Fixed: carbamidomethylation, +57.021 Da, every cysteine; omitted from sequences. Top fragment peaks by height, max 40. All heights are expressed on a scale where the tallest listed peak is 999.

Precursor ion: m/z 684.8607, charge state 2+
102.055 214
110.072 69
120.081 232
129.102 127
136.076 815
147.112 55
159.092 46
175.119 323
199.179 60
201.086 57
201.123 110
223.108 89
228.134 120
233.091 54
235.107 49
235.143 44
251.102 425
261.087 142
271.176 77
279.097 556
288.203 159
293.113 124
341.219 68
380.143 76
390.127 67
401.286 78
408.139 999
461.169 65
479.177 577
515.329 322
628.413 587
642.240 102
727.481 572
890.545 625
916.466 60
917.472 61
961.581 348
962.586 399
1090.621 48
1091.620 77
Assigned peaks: y1 +R = 175.12 | y2 +I = 288.20 | y3 +I = 401.29 | y4 +N = 515.33 | y5 +L = 628.41 | y6 +V = 727.48 | y7 +Y = 890.55 | y8 +A = 961.58 | y9 +E = 1090.62 | b2 +[Formyl]-SY = 279.10 | b3 +E = 408.14 | b4 +A = 479.18 | b5 +Y = 642.24 | y2-NH3 = 271.18 | b2-H2O = 261.09 | b3-H2O = 390.13 | b4-H2O = 461.17 | a2 = 251.10 | a3 = 380.14 | int EA = 201.09 | int LN = 228.13 | int AY = 235.11 | int YE = 293.11 | int LNI = 341.22 | Imm-E = 102.06 | Imm-Y = 136.08 | y8 13C = 962.59
Putative peptide: [Formyl]-SYEAYVLNIIR (prob. 85%); alternatively none of these (prob. 15%)
Chemical formula: C63H97N15O19; Calculated mass: 1367.7085 Da; Bonds covered: 9 of 10; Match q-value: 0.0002; Organism: Mus musculus; Precursor neutral mass: 1367.707 Da; Residues whose order the peaks leave open: S1-Y2

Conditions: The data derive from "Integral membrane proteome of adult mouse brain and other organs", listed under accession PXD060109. This one is from Mus musculus. Experimental condition: genotype: wild type; material: skeletal muscle; extract: integral membrane fraction (carbonate-extracted); time: adult. Cleaved with trypsin.